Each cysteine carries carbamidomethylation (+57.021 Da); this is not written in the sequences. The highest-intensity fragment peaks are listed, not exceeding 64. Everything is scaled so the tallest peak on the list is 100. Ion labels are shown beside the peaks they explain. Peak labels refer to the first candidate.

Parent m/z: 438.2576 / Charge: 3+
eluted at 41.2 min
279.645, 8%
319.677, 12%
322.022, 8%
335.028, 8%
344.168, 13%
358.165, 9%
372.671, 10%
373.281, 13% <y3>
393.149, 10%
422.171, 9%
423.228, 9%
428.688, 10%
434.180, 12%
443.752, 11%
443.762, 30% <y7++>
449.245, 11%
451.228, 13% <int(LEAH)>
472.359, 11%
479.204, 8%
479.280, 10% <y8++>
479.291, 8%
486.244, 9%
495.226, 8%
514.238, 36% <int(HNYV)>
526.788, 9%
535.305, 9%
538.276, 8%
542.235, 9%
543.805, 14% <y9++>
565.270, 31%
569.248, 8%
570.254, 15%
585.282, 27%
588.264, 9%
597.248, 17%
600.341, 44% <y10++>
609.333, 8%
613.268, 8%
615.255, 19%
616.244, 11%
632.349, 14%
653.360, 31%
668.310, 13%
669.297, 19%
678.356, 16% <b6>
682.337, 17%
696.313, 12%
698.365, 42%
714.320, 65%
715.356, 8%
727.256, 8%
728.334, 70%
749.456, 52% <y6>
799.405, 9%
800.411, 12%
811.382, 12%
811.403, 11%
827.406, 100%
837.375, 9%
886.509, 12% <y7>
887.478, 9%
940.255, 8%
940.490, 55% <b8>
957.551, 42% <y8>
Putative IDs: {"ILEAHNYVIIK": "firm, 99%"}
Molecular formula: C62H101N15O16 | Precursor mass error: -3.1 ppm | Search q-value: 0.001 | Observed mass: 1311.751 Da

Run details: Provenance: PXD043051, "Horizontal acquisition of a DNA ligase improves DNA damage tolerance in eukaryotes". Organism: Adineta vaga. Experimental condition: material: whole animal soluble protein extract. The enzyme used for digestion was trypsin. Analysis was carried out on timsTOF Pro.